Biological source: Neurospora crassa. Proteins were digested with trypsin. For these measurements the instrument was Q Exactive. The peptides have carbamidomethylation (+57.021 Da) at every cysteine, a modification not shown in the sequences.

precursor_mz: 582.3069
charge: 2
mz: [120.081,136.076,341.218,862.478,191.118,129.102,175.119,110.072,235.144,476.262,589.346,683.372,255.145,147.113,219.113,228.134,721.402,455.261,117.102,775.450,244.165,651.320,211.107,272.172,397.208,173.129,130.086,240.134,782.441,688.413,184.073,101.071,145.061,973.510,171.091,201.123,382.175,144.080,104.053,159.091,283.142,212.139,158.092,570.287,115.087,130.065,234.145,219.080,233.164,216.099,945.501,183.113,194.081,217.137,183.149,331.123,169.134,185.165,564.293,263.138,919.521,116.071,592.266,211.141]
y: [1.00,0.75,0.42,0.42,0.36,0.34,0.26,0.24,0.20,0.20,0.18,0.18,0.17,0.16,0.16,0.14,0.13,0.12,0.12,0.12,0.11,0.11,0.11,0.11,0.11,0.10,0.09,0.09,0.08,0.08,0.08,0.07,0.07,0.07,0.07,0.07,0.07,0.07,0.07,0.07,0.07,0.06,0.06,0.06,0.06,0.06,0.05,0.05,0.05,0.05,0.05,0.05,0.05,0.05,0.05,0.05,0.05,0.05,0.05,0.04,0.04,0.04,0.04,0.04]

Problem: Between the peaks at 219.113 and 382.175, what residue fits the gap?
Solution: Observed difference: 163.062. Matching residue: tyrosine (Y). Residue mass: 163.063.

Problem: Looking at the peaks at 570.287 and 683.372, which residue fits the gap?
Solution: Peak-to-peak difference 113.085; matches leucine or isoleucine (L/I), residue mass 113.084.

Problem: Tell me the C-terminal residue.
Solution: Residue: lysine (K).

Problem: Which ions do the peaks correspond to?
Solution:
147.113 → y1
244.165 → y2
341.218 → y3
455.261 → y4
570.287 → y5
683.372 → y6
782.441 → y7
945.501 → y8
219.113 → b2
382.175 → b3
129.102 → y1-H2O
130.086 → y1-NH3
191.118 → a2
235.144 → internal-YV-CO
263.138 → internal-YV
120.081 → immonium F
136.076 → immonium Y

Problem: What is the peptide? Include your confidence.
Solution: {"AFYVLDNPPK": "very strong"}

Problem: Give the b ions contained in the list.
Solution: b2 and b3.

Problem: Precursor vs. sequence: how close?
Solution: The theoretical m/z is 582.3084, which gives an error of -2.6 ppm.

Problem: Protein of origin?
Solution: NADH-cytochrome b5 reductase 2 (mcr-1, Q7SFY2), residues 264 to 273.

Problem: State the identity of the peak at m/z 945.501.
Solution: You are looking at y8 at m/z 945.501, which corresponds to the last 8 residues (YVLDNPPK), charge 1+.